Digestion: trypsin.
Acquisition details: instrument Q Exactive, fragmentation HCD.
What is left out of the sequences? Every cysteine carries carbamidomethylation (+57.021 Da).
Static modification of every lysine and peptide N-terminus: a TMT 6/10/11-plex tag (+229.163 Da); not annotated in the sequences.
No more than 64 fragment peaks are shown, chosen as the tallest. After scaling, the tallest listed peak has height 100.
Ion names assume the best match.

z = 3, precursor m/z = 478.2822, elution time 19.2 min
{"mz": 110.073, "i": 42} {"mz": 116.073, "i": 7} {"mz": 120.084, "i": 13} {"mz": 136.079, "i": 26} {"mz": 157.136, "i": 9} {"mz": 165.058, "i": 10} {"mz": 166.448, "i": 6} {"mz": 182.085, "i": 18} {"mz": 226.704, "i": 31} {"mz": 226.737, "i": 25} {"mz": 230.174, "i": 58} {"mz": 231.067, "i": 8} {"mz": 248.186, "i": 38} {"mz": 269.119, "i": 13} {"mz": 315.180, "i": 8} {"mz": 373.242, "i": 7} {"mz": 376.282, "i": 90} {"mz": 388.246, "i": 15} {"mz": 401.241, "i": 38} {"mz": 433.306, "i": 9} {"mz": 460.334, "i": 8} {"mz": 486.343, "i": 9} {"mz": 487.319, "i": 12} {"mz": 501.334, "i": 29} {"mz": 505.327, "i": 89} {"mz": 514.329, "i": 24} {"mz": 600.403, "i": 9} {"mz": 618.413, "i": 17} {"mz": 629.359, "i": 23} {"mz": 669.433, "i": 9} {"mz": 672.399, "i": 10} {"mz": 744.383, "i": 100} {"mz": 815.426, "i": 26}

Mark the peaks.
376.282 (y1), 505.327 (y2), 618.413 (y3), 401.241 (b2), 514.329 (b3), 629.359 (b4), 744.383 (b5), 815.426 (b6), 487.319 (y2-H2O), 600.403 (y3-H2O), 373.242 (a2), 231.067 (int. DD), 230.174 (cleaved tag)

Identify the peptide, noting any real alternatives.
GNIDDALEK (confidence 0.99)

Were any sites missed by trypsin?
Count: 0.

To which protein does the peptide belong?
Prokaryotic-type class I peptide chain release factors domain-containing protein (AXX17_At1g56150, A0A178W3I9), residues 172 to 180; number of other genes with the same peptide: 4.

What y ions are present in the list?
y1, y2 and y3.